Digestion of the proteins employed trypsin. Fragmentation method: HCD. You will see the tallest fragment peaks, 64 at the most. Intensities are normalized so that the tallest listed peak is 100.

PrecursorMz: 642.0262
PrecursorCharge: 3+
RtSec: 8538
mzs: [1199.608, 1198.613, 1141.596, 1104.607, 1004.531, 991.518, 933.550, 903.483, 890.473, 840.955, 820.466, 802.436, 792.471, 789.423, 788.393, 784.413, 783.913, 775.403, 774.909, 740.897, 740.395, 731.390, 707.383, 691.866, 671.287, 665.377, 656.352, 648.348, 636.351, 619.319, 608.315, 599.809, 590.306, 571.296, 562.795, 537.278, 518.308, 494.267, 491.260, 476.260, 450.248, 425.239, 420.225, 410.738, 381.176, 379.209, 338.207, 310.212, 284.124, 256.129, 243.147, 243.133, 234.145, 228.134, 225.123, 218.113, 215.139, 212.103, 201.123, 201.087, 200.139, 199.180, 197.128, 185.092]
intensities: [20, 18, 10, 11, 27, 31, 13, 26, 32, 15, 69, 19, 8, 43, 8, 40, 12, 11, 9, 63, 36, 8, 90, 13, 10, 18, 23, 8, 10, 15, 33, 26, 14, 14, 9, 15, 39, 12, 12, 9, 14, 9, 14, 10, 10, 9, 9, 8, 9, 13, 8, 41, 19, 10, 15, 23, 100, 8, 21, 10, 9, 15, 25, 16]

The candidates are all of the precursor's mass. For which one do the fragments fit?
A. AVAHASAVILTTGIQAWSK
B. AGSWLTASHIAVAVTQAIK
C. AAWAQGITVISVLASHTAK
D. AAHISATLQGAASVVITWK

A = AVAHASAVILTTGIQAWSK.

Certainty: 0.99
Interpreted peaks: y2 at 234.145, y3 at 420.225, y4 at 491.260, y5 at 619.319, y7 at 789.423, y8 at 890.473, y9 at 991.518, y10 at 1104.607, b4 at 379.209, b5 at 450.248, b6 at 537.278, b7 at 608.315, b8 at 707.383, b9 at 820.466, b9(2+) at 410.738, b10 at 933.550, b7-18 at 590.306, a9 at 792.471, p-17(3+) at 636.351